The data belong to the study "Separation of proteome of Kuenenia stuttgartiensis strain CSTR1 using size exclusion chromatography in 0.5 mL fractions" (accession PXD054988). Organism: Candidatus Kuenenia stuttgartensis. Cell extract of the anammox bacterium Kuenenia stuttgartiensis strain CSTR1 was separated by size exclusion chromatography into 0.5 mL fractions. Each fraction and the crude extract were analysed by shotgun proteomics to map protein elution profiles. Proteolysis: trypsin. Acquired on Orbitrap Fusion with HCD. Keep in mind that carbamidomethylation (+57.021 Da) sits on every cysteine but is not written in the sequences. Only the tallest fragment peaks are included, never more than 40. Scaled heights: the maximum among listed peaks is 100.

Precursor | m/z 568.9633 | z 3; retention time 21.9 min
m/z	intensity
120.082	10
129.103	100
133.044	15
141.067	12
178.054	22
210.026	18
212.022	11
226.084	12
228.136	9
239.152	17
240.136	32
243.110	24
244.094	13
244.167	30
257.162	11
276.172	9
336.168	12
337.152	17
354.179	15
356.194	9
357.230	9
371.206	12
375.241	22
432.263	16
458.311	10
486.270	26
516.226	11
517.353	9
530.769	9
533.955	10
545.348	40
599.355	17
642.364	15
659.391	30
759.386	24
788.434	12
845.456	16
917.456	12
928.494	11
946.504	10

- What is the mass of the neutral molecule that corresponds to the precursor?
  Taking the proton mass 1.00728 off the m/z and then multiplying by 3 gives 1703.868 Da.

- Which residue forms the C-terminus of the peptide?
  P, that is, proline.

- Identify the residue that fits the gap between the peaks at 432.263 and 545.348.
  The spacing of 113.085 matches leucine or isoleucine (L/I), whose residue mass is 113.084.

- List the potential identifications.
  1. KFVGLNEGTCLNQKP, almost certain, 99%

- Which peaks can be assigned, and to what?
  imm(F) = 120.082 | imm(C(cam)) = 133.044 | NE-H2O internal = 226.084 | LN internal = 228.136 | NQ internal = 243.110 | NE internal = 244.094 | y2 = 244.167 | QK internal = 257.162 | b2 = 276.172 | LNQ internal = 356.194 | b3-H2O = 357.230 | NQK internal = 371.206 | b3 = 375.241 | b4 = 432.263 | y4 = 486.270 | CLNQ internal = 516.226 | a5 = 517.353 | b5 = 545.348 | y5 = 599.355 | b6-NH3 = 642.364 | b6 = 659.391 | y6 = 759.386 | b7 = 788.434 | b8 = 845.456 | y8 = 917.456 | b9-H2O = 928.494 | b9 = 946.504

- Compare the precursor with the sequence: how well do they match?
  theoretical_mz=568.9628; error=+0.9 ppm.

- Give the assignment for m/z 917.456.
  Ion y8 is the peak at m/z 917.456: the last 8 residues (GTCLNQKP), charge 1+.

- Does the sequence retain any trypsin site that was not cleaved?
  Cleavage did not occur after K1; the total is 1.

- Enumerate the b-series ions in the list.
  b2, b3, b4, b5, b6, b7, b8 and b9.